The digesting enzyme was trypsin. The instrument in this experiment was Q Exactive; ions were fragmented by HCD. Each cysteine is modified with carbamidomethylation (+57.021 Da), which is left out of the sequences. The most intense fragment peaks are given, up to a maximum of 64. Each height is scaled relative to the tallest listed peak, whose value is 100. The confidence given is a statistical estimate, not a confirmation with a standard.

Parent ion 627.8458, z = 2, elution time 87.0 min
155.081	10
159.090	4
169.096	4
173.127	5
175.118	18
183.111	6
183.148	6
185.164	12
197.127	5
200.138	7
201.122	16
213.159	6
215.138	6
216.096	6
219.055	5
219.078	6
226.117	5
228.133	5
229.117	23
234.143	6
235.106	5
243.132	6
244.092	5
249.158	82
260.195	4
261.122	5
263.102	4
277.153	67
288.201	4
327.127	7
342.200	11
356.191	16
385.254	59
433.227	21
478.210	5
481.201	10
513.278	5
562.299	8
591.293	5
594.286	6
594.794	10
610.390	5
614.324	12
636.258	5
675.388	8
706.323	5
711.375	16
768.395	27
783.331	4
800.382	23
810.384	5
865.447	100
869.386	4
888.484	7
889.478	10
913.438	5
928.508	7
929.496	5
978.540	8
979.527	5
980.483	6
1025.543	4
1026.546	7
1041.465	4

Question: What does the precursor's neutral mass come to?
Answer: Neutral mass: 1253.677 Da; formula: (m/z − 1.00728) × 2.

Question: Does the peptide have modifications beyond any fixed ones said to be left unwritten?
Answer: No modifications to list.

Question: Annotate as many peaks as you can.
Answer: 175.118 y1 +R, 288.201 y2 +I, 385.254 y3 +P, 614.324 y6 +GGD, 711.375 y7 +P, 356.191 y7++, 768.395 y8 +G, 865.447 y9 +P, 433.227 y9++, 277.153 b2 +YI, 249.158 a2, 155.081 int(PG), 327.127 int(PGGD), 481.201 int(PGPGGD)

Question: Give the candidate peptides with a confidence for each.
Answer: {"YILPGPGGDPIR": "very strong"}

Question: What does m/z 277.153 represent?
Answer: m/z 277.153 is labelled b2, which refers to the first 2 residues (YI), charge 1+.

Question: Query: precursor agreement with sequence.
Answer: By calculation the m/z is 627.8457, which means an error of +0.2 ppm.

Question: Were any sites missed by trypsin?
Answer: No site was missed.

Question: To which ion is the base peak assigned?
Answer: m/z 865.447 is due to y9, that is, the last 9 residues (PGPGGDPIR), charge 1+.